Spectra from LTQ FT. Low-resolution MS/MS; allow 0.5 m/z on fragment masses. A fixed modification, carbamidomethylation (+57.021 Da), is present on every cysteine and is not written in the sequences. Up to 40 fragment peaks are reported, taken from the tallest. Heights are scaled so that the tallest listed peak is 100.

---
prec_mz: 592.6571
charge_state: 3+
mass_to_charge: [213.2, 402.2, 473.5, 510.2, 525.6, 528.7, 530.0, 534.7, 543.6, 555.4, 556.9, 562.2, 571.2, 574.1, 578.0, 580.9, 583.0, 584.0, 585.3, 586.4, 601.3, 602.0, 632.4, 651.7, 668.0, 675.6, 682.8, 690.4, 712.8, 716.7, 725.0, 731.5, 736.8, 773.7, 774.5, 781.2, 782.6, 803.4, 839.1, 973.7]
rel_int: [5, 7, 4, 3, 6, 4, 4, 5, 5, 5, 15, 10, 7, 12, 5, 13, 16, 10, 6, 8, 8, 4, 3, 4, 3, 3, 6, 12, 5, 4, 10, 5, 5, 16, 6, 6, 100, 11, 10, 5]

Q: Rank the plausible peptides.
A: VLDTK[+15.9949]WTLLQEQGTK
Estimated probability: 0.99
Close rivals: none

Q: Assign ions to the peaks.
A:
y5 562.2
y6 690.4
y7 803.4
y7++ 402.2
y12++ 725.0
y13++ 782.6
y14++ 839.1
b2 213.2
y13-H2O++ or y13-NH3++ 773.7

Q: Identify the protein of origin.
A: Keratin, type II cytoskeletal 5 (KRT5, P13647), residues 195 to 209; it is shared, with other genes numbering 2.

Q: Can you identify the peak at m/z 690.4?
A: Peak m/z 690.4 -> y6: the last 6 residues (QEQGTK), charge 1+.